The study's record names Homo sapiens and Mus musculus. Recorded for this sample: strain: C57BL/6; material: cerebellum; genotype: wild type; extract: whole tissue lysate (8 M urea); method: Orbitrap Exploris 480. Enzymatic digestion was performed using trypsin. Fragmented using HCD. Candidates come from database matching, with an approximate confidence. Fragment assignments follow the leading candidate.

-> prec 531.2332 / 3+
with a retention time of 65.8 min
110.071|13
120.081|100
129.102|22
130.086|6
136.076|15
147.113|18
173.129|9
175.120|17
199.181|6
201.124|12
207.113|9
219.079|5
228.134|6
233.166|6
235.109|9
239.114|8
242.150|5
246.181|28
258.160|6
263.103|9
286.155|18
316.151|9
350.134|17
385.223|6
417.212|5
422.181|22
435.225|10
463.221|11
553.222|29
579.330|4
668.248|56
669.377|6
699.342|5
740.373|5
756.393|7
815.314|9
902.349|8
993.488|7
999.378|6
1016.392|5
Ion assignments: 175.120 (y1) | 422.181 (y3) | 553.222 (y4) | 668.248 (y5) | 815.314 (y6) | 902.349 (y7) | 1016.392 (y8) | 201.124 (b2) | 316.151 (b3) | 463.221 (b4) | 999.378 (y8-NH3) | 173.129 (a2) | 435.225 (a4) | 207.113 (int(SF-CO)) | 219.079 (int(MS)) | 228.134 (int(LN)) | 235.109 (int(SF)) | 263.103 (int(DF)) | 350.134 (int(SDF)) | 120.081 (imm(F))
Peptide call: ISDFLNSFDMSC[Carbamidomethyl]R, probability 0.99
Mods: carbamidomethylation on C12; Precursor mass error: -1.8 ppm; Matched intensity: 65%; Cleavages seen: 10 of 12; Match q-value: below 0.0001; From protein: Protein BRICK1 (Brk1, Q91VR8); Neutral mass: 1590.678 Da